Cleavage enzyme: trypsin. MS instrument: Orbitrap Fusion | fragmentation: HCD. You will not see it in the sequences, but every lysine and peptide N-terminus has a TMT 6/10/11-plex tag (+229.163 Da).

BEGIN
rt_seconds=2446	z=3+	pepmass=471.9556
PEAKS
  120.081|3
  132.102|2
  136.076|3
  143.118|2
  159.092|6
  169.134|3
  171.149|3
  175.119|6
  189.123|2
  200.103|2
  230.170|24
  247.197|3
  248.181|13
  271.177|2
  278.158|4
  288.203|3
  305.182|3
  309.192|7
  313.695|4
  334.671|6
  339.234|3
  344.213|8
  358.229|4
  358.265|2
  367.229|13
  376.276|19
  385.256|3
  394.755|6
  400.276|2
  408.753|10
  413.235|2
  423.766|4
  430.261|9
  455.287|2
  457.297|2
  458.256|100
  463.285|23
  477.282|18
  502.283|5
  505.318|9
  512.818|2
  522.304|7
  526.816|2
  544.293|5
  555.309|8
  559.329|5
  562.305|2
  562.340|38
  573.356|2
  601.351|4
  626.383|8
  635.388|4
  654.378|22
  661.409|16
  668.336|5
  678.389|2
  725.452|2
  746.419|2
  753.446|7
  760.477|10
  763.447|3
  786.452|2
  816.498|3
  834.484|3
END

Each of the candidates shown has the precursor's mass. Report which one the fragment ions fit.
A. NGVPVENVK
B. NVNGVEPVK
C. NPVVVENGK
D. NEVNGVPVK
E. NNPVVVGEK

E.

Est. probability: 0.99
Annotated peaks: cleaved tag 230.170; b1 344.213; y1-H2O 358.265; y1 376.276; a2 430.261; b2 458.256; y2 505.318; y8-H2O²⁺ 526.816; b3 555.309; y3 562.340; a4 626.383; b4 654.378; y4 661.409; a5 725.452; b5 753.446; y5 760.477